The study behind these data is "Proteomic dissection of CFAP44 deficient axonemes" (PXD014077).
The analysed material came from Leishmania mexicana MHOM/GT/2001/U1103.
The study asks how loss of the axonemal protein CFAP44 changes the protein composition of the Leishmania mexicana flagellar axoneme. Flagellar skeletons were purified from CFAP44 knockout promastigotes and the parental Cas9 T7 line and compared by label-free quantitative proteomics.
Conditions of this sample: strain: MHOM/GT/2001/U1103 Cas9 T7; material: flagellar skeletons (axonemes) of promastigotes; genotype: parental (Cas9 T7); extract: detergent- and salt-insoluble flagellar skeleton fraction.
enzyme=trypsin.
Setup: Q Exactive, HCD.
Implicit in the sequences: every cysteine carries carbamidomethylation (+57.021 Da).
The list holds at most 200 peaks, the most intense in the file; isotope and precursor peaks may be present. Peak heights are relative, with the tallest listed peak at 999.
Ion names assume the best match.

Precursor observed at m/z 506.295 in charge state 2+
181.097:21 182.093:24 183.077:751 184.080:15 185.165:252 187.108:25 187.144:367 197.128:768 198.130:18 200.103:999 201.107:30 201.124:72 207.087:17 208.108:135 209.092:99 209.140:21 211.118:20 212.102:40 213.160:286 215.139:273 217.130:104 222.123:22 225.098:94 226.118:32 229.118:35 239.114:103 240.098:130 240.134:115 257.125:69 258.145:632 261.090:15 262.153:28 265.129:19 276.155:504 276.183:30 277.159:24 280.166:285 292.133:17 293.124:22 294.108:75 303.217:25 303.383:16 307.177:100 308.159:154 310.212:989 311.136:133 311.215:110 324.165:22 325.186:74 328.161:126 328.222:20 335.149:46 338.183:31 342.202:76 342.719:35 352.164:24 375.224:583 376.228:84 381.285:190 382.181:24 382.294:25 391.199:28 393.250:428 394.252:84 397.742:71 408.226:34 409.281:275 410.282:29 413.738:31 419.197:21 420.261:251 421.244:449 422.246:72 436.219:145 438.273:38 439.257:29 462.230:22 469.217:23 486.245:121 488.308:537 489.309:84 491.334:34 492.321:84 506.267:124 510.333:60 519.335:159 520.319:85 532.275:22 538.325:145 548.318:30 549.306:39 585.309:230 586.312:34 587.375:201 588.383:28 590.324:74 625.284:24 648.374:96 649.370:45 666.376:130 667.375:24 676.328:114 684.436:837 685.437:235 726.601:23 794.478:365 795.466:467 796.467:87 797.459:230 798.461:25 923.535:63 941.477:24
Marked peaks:
- 182.093: b2-H2O
- 183.077: b2-NH3
- 184.080: b2-NH3 M+1
- 185.165: int VL-CO
- 197.128: int PV
- 198.130: int PV M+1
- 200.103: b2
- 201.107: b2 M+1
- 201.124: int VE-CO
- 213.160: int VL
- 226.118: int QP
- 229.118: int VE
- 257.125: int QQ
- 258.145: y2-H2O
- 276.155: y2
- 277.159: y2 M+1
- 310.212: int PVL
- 311.136: b3-NH3
- 311.215: int PVL M+1
- 325.186: int QPV
- 328.161: b3
- 342.202: int LVE
- 342.719: y6++
- 375.224: y3
- 376.228: y3 M+1
- 397.742: y7-H2O++
- 409.281: int PVLV
- 410.282: int PVLV M+1
- 438.273: int QPVL
- 488.308: y4
- 489.309: y4 M+1
- 538.325: int PVLVE
- 587.375: y5
- 588.383: y5 M+1
- 794.478: y7-H2O
- 795.466: y7-NH3
- 796.467: y7-NH3 M+1
Putative peptide: AQQPVLVEK
Assignment confidence: 99%
Other possibilities: none close
Modified residues: none; Calculated monoisotopic mass: 1010.5760 Da; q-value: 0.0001